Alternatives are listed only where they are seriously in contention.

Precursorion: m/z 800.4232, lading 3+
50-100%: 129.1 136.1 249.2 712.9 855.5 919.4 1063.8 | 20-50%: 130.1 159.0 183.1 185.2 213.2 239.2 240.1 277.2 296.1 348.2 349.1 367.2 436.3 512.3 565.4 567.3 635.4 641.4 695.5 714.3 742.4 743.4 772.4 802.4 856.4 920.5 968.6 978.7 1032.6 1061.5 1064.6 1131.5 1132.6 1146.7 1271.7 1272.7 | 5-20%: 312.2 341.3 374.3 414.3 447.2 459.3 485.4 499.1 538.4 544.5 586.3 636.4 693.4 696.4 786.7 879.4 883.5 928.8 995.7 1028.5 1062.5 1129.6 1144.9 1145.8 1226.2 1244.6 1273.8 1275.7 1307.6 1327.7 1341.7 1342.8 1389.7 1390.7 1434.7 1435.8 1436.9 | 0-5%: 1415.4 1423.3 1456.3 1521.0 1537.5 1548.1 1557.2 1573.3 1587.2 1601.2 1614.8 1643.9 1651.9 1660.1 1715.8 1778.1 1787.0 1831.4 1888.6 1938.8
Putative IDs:
  EDAVEVLAIDNTSVRNRQIEK [90%]
Modifications: none | Calculated monoisotopic mass: 2398.2452 Da | Mass error: +1.1 ppm | Intensity explained: 10% | Cleavages seen: 6 of 20 | Protein: Methylmalonyl-CoA mutase, mitochondrial (MMUT, P22033) | Location: 497-517 | Taxon: Homo sapiens | Measured neutral mass: 2398.248 Da | Order not shown by the fragments: E1-A3, V4-E5, I9-T12, S13-K21
Peak assignments:
* 129.1 = y_1-H2O
* 414.3 = b_8^2
* 565.4 = y_9^2
* 586.3 = y_15^3
* 695.5 = y_18^3
* 879.4 = y_15^2
* 928.8 = y_16^2
* 1129.6 = y_9
* 1327.7 = y_11-NH3
* 1643.9 = y_14

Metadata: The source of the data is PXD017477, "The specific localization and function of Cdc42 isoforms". The sample was taken from Homo sapiens. The protein sample was treated with trypsin for digestion. Note that the data were acquired on Orbitrap Fusion with HCD fragmentation. The fragment scans are low resolution (about ±0.5 m/z).